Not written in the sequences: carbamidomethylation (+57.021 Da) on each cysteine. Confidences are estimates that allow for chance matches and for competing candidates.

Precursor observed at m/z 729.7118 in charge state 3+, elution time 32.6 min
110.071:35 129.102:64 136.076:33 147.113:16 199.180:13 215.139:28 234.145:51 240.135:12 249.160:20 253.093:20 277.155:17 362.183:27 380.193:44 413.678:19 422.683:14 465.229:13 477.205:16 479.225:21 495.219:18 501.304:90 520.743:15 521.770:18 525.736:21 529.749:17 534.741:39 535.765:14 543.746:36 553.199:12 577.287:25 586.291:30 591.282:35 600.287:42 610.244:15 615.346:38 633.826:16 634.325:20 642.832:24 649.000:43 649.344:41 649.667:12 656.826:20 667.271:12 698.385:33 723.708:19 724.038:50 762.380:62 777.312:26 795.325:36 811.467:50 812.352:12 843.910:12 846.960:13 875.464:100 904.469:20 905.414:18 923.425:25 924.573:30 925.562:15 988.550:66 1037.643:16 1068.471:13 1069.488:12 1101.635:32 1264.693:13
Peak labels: 147.113 -> y1 +K | 234.145 -> y2 +S | 501.304 -> y5 +PGI | 615.346 -> y6 +N | 762.380 -> y7 +M(ox) | 875.464 -> y8 +I | 988.550 -> y9 +I | 1101.635 -> y10 +L | 1264.693 -> y11 +Y | 846.960 -> y15(2+) | 904.469 -> y16(2+) +D | 649.000 -> y17(3+) +H | 380.193 -> b3 +ELH | 495.219 -> b4 +D | 610.244 -> b5 +N(deam) | 667.271 -> b6 +G | 795.325 -> b7 +Q | 923.425 -> b8 +K | 543.746 -> b9(2+) +Y | 600.287 -> b10(2+) +L | 656.826 -> b11(2+) +I | 843.910 -> b14(2+) +IM(ox)N | 129.102 -> y1-18 | 698.385 -> y7-64 | 811.467 -> y8-64 | 1037.643 -> y10-64 | 362.183 -> b3-18 | 477.205 -> b4-18 | 777.312 -> b7-18 | 905.414 -> b8-18 | 1068.471 -> b9-18 | 534.741 -> b9-18(2+) | 591.282 -> b10-18(2+) | 215.139 -> a2 | 723.708 -> p-18(3+) | 724.038 -> p-17(3+) | 249.160 -> int. YL-28 | 253.093 -> int. HD | 277.155 -> int. YL | 110.071 -> imm(H) | 136.076 -> imm(Y) | 649.344 -> y17(3+) isotope | 1069.488 -> b9-18 isotope
Best hit: ELHDN(deam)GQKYLIIM(ox)NPGISK, 95%
Monoisotopic mass: 2186.1042 Da; Error: +4.3 ppm; Explained intensity: 79%; Backbone bonds with an ion: 15 of 18; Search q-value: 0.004; Order taken from the database: E1-L2, P15-I17

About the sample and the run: Conditions of this sample: run type: standard; material: synthetic tryptic peptide pool. Spectra were recorded on Orbitrap Fusion ETD using HCD fragmentation. Material: synthetic peptides.